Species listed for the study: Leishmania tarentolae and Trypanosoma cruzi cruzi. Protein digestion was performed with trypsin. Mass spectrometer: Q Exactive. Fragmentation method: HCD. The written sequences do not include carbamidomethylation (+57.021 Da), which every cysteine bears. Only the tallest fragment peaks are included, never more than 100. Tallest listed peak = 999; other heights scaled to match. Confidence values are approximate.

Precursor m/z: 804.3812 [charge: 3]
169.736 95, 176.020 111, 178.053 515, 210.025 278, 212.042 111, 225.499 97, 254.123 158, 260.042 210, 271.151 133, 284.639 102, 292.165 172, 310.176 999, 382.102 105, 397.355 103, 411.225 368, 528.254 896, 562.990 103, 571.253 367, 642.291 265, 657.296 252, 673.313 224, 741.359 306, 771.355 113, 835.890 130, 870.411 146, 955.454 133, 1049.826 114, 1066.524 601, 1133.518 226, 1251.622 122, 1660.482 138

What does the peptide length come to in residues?
21 residues.

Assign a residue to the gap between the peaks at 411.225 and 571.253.
The distance between the peaks is 160.028, which fits the residue mass of cysteine (C) with carbamidomethylation, 160.031.

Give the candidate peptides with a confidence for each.
NRAADETNTTRDPVEVACTYK
How sure: 0.99

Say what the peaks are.
254.12 = b_2-NH3; 271.15 = b_2; 292.17 = y_2-H2O; 310.18 = y_2; 411.23 = y_3; 528.25 = b_5; 571.25 = y_4; 642.29 = y_5; 657.30 = b_6; 673.31 = b_12 2+; 741.36 = y_6; 835.89 = b_15 2+; 870.41 = y_7; 1066.52 = y_9

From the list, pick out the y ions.
y2, y3, y4, y5, y6, y7 and y9.

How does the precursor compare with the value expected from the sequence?
+1.4 ppm, based on a calculated m/z of 804.3800.

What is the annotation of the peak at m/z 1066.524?
The ion y_9 gives the peak at m/z 1066.524; it corresponds to the last 9 residues (PVEVACTYK), charge 1+.

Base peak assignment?
The peak at m/z 310.176 is assigned to y_2, which represents the last 2 residues (YK), charge 1+.